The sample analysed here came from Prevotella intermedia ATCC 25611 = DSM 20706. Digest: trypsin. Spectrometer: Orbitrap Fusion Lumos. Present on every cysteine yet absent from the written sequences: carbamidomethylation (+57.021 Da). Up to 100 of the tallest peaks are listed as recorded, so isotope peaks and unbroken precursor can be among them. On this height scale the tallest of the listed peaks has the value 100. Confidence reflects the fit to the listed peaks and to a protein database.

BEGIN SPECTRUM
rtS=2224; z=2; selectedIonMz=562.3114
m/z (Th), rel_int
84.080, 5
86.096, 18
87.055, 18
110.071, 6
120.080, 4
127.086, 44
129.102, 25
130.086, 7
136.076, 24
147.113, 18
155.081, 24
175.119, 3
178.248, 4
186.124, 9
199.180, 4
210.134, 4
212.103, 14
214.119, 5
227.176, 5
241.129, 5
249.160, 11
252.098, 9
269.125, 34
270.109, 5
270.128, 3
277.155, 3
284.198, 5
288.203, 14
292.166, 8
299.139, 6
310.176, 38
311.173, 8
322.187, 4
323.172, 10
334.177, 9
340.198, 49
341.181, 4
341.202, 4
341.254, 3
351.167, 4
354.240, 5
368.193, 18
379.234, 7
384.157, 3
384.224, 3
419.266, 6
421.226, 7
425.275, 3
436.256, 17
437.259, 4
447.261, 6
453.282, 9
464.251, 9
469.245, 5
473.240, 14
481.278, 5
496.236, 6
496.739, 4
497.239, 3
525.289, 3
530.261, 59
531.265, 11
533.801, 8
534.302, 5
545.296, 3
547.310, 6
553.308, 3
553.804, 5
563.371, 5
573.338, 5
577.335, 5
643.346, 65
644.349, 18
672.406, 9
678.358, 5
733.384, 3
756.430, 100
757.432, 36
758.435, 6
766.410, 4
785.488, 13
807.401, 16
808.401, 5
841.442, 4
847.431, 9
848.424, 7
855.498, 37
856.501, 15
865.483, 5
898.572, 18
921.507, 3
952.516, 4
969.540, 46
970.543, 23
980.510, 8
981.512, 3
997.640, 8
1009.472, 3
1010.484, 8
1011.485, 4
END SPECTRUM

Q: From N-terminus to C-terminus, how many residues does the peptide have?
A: Peptide length = 10 residues.

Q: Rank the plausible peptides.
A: GPNVLLGYYK, near certain

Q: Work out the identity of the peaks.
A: y1 (147.113), y2 (310.176), y3 (473.240), y4 (530.261), y5 (643.346), y6 (756.430), y7 (855.498), y8 (969.540), y9 2+ (533.801), b2 (155.081), b3 (269.125), b4 (368.193), b5 (481.278), y1-H2O (129.102), y1-NH3 (130.086), y2-H2O (292.166), y8-NH3 (952.516), y9-NH3 2+ (525.289), b3-NH3 (252.098), b4-NH3 (351.167), b5-NH3 (464.251), b6-NH3 (577.335), a2 (127.086), a3 (241.129), a4 (340.198), a5 (453.282), precursor-H2O 2+ (553.308), precursor-NH3 2+ (553.804), int. NV-CO (186.124), int. LL-CO (199.180), int. PN (212.103), int. NV (214.119), int. LL (227.176), int. LLG (284.198), int. PNV (311.173), int. LGY (334.177), int. GYY (384.157), int. LLGY (447.261), int. LGYY (497.239), immonium K-NH3 (84.080), immonium L/I (86.096), immonium N (87.055), immonium Y (136.076), b3 13C (270.128), a4 13C (341.202), y4 13C (531.265), y9 2+ 13C (534.302), y5 13C (644.349), y6 13C (757.432), y6 13C2 (758.435), y7 13C (856.501), y8 13C (970.543)

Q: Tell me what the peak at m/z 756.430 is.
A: The ion at m/z 756.430 is y6, corresponding to the last 6 residues (LLGYYK), charge 1+.

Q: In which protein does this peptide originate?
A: AMP-binding enzyme (CTI18_09265, A0A0H5B7E6), residues 404 to 413; it is shared, with other genes numbering 7.

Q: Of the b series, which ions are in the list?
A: b2, b3, b4 and b5.

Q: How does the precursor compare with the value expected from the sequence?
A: Theory gives m/z 562.3109; the error is then +0.8 ppm.